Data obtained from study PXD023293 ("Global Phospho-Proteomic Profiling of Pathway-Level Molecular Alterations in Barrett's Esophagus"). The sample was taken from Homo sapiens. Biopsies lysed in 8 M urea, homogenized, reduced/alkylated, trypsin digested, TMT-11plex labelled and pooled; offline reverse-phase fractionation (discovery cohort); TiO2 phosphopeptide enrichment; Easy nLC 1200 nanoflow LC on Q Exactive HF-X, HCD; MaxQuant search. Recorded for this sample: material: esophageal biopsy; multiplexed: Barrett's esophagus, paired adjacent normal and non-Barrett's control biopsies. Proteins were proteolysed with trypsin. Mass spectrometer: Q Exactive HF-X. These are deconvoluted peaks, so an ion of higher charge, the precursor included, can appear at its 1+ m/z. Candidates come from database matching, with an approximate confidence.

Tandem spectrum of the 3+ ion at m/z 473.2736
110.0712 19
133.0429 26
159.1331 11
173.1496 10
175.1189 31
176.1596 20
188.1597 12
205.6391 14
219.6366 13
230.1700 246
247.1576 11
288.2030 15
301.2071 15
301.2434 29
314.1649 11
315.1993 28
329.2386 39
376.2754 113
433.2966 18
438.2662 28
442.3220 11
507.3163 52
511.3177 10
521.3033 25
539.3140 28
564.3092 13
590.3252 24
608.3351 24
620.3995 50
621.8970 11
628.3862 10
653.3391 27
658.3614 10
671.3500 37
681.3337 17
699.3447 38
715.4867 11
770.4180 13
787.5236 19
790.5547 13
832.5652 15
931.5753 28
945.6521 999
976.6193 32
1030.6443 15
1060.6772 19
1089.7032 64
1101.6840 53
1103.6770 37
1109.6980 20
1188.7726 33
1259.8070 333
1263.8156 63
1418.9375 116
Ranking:
1. (tmt)-AHTC(cam)VLMK(tmt): 90%
Modified residues: a TMT 6/10/11-plex tag on the N-terminus, carbamidomethylation on C4 and a TMT 6/10/11-plex tag on K8; Calculated mass: 1416.7987 Da; Precursor error: +0.2 ppm; Share of listed intensity explained: 24%; Bonds covered: 7 of 7; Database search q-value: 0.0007; Protein: E3 ubiquitin-protein ligase MYCBP2 (MYCBP2, O75592); Protein positions: 691-698; Order not shown by the fragments: none
Peak annotations:
110.0712	H immonium
133.0429	C(cam) immonium
219.6366	b2++
230.1700	whole tag
301.2071	b1
376.2754	y1
438.2662	b2
507.3163	y2
511.3177	a3
521.3033	b3-H2O
539.3140	b3
620.3995	y3
671.3500	a4
681.3337	b4-H2O
699.3447	b4